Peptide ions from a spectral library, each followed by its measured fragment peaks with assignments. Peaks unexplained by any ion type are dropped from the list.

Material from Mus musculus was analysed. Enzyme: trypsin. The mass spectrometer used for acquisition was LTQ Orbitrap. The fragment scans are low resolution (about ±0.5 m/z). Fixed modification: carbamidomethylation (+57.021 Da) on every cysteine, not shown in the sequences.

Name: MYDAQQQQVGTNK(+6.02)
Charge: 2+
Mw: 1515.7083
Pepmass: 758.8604
267.2; 12 <y2>
368.2; 9 <y3>
407.3; 16 <y4-H2O>
410.1; 17 <b3>
425.3; 66 <y4>
481.2; 7 <b4>
524.3; 35 <y5>
609.3; 15 <b5>
611.8; 15 <y11²⁺>
634.4; 8 <y6-H2O>
635.4; 8 <y6-NH3>
652.4; 21 <y6>
693.3; 11 <y12²⁺>
720.2; 17 <b6-NH3>
737.2; 87 <b6>
750.0; 100 <precursor-H2O²⁺>
780.6; 35 <y7>
865.4; 15 <b7>
890.7; 8 <y8-H2O>
908.6; 47 <y8>
976.5; 12 <b8-NH3>
993.3; 25 <b8>
1036.6; 30 <y9>
1074.5; 16 <b9-H2O>
1075.4; 17 <b9-NH3>
1092.4; 74 <b9>
1149.4; 9 <b10>
1205.6; 7 <y11-NH3>
1222.6; 34 <y11>
1250.6; 13 <b11>
Estimated probability: 0.99

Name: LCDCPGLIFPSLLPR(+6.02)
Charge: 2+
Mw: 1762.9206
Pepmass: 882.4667
278.3; 6 <y2>
391.3; 8 <y3>
549.1; 8 <b4>
688.4; 83 <y6>
689.5; 33 <y6 isotope>
816.2; 12 <b7>
835.5; 100 <y7>
836.5; 35 <y7 isotope>
873.9; 34 <precursor-H2O²⁺>
911.5; 6 <b8-H2O>
948.6; 28 <y8>
949.6; 10 <y8 isotope>
1076.5; 31 <b9>
1077.4; 15 <b9 isotope>
1215.8; 36 <y11>
1216.8; 20 <y11 isotope>
1373.7; 17 <b12>
1375.9; 7 <y12>
1486.7; 17 <b13>
1487.8; 10 <b13 isotope>
1490.9; 12 <y13>
Estimated probability: 0.99